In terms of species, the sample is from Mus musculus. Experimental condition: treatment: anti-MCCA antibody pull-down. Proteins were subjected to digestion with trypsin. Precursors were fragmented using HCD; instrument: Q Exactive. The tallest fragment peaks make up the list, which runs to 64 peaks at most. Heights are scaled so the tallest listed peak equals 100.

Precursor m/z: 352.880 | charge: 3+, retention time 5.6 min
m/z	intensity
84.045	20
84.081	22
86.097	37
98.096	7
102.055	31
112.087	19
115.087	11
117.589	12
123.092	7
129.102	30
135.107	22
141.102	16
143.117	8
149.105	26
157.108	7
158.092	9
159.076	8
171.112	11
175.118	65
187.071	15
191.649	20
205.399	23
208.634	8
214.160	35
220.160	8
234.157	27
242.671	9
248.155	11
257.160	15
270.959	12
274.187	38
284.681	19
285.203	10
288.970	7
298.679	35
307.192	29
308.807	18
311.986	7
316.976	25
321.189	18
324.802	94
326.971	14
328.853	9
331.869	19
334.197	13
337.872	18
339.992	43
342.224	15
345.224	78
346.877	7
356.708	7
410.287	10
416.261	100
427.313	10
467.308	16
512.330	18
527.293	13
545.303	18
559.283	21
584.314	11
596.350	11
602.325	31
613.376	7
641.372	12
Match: RK(cam)LGEAAVR (confidence 0.70); alternatively anything else (confidence 0.30)
Neutral mass: 1055.618 Da
Peak labels: 175.12: y1 +R; 274.19: y2 +V; 345.22: y3 +A; 416.26: y4 +A; 208.63: y4 2+; 545.30: y5 +E; 602.33: y6 +G; 342.22: b2 +RK(cam); 512.33: b4 +LG; 641.37: b5 +E; 321.19: b5 2+; 356.71: b6 2+ +A; 157.11: y1-H2O; 158.09: y1-NH3; 257.16: y2-NH3; 527.29: y5-H2O; 584.31: y6-H2O; 248.16: b4-NH3 2+; 427.31: a3; 613.38: a5; 346.88: prec-H2O 3+; 84.05: imm E-H2O; 86.10: imm L/I; 102.06: imm E; 112.09: imm R-NH3